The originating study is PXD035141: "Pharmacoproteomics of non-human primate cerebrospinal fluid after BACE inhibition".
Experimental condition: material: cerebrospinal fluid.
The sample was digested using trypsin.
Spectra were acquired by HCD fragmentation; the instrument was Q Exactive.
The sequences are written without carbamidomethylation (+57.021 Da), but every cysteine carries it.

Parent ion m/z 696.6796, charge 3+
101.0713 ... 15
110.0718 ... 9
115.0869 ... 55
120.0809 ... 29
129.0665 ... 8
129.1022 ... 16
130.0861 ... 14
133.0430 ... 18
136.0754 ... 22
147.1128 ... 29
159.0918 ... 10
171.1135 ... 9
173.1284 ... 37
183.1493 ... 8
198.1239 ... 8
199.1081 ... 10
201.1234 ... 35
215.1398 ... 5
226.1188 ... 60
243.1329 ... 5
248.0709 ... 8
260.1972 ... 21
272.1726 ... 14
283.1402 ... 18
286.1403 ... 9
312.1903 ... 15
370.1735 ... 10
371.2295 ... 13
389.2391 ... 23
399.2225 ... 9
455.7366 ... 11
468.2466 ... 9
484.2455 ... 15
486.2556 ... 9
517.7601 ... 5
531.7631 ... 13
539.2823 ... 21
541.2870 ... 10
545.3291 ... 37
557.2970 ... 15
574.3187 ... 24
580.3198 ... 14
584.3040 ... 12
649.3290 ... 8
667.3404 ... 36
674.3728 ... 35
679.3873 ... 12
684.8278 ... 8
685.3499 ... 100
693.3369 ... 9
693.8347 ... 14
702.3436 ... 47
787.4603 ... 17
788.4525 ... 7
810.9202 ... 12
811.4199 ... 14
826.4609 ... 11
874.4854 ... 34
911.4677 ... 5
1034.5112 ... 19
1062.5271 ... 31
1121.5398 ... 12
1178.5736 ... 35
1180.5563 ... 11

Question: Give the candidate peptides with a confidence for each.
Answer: TPLSSAQPQGSCSLEGVEIK
Assignment confidence: confident, 99%

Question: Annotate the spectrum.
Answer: 147.1128 y1, 260.1972 y2, 389.2391 y3, 545.3291 y5, 674.3728 y6, 787.4603 y7, 874.4854 y8, 1034.5112 y9, 517.7601 y9^2+, 1121.5398 y10, 1178.5736 y11, 702.3436 y13^2+, 199.1081 b2, 312.1903 b3, 399.2225 b4, 486.2556 b5, 557.2970 b6, 685.3499 b7, 129.1022 y1-18, 130.0861 y1-17, 371.2295 y3-18, 693.3369 y13-18^2+, 693.8347 y13-17^2+, 468.2466 b5-18, 539.2823 b6-18, 667.3404 b7-18, 171.1135 a2, 173.1284 internal LS-28, 198.1239 internal QP-28, 201.1234 internal LS, 215.1398 internal LE-28, 226.1188 internal QP, 243.1329 internal LE, 248.0709 internal SC, 283.1402 internal PQG, 286.1403 internal EGV, 370.1735 internal PQGS, 584.3040 internal PLSSAQ, 101.0713 imm(Q), 133.0430 imm(C(cam))